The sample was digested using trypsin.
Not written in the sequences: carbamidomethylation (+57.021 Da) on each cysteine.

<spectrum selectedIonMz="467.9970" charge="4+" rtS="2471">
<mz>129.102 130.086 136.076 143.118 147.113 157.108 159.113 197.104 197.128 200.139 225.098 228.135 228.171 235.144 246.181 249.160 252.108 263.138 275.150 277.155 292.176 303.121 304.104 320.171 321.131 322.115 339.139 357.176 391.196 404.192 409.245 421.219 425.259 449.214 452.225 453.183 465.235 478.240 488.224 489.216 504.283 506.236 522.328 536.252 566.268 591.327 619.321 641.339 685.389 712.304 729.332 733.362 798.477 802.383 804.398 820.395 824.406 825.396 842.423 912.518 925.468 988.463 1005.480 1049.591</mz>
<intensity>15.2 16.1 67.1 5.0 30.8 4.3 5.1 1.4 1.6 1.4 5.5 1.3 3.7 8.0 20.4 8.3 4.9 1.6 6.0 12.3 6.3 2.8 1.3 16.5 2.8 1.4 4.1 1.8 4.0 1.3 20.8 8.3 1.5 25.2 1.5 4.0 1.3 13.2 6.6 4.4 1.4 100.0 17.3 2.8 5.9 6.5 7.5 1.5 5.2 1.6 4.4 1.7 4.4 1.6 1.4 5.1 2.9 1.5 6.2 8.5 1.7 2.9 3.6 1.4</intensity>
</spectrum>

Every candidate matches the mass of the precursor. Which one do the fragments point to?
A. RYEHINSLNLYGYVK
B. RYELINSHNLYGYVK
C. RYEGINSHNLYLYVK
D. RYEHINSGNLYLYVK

C fits best. Ion types: b and y; matched: 5 for A, 5 for B, 14 for C and 10 for D.

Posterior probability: 99%
Peak identities:
m/z 147.113: y1
m/z 246.181: y2
m/z 409.245: y3
m/z 522.328: y4
m/z 685.389: y5
m/z 798.477: y6
m/z 912.518: y7
m/z 320.171: b2
m/z 449.214: b3
m/z 506.236: b4
m/z 619.321: b5
m/z 733.362: b6
m/z 820.395: b7
m/z 536.252: b9²⁺
m/z 129.102: y1-H2O
m/z 130.086: y1-NH3
m/z 228.171: y2-H2O
m/z 488.224: b4-H2O
m/z 802.383: b7-H2O
m/z 292.176: a2
m/z 421.219: a3
m/z 478.240: a4
m/z 591.327: a5
m/z 197.104: SH-CO internal
m/z 200.139: IN-CO internal
m/z 225.098: SH internal
m/z 228.135: IN internal
m/z 235.144: YV-CO internal
m/z 249.160: LY-CO internal
m/z 252.108: HN internal
m/z 263.138: YV internal
m/z 277.155: LY internal
m/z 321.131: NSH-H2O internal
m/z 339.139: NSH internal
m/z 391.196: NLY internal
m/z 452.225: INSH internal
m/z 453.183: NSHN internal
m/z 504.283: NLYL internal
m/z 136.076: immonium Y